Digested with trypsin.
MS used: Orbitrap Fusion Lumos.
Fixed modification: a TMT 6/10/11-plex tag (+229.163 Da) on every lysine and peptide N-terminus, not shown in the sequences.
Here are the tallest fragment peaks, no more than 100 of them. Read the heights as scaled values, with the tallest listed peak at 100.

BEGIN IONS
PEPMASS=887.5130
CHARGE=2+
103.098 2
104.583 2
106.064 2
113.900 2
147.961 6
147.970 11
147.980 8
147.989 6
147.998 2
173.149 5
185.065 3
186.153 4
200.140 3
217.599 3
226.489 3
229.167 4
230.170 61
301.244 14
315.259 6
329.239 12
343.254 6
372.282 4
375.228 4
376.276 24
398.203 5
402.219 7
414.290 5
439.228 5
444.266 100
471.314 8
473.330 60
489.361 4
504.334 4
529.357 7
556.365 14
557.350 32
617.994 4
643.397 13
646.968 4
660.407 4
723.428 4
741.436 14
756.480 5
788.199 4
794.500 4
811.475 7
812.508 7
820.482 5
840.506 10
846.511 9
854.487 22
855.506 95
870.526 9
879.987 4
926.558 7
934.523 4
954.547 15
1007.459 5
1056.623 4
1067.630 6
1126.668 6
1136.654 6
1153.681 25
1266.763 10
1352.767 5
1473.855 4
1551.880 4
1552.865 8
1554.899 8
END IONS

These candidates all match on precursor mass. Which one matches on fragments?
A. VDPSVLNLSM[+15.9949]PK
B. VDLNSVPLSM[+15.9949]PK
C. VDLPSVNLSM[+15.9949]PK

Choose C, VDLPSVNLSM[+15.9949]PK. Ion matches (b and y): 9 for A, 8 for B and 11 for C.

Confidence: 0.99
Peaks accounted for:
- y1+, 376.276
- y2+, 473.330
- y5+, 820.482
- y6+, 934.523
- b1+, 329.239
- b2+, 444.266
- b3+, 557.350
- b5+, 741.436
- b6+, 840.506
- b7+, 954.547
- b8+, 1067.630
- y3-CH4SO+, 556.365
- y4-CH4SO+, 643.397
- y5-CH4SO+, 756.480
- y6-CH4SO+, 870.526
- y8-CH4SO+, 1056.623
- y9-CH4SO+, 1153.681
- y10-CH4SO+, 1266.763
- b5-H2O+, 723.428
- b9-H2O+, 1136.654
- a1+, 301.244
- a3+, 529.357
- a6+, 812.508
- a7+, 926.558
- internal-PSVN, 398.203
- whole tag, 230.170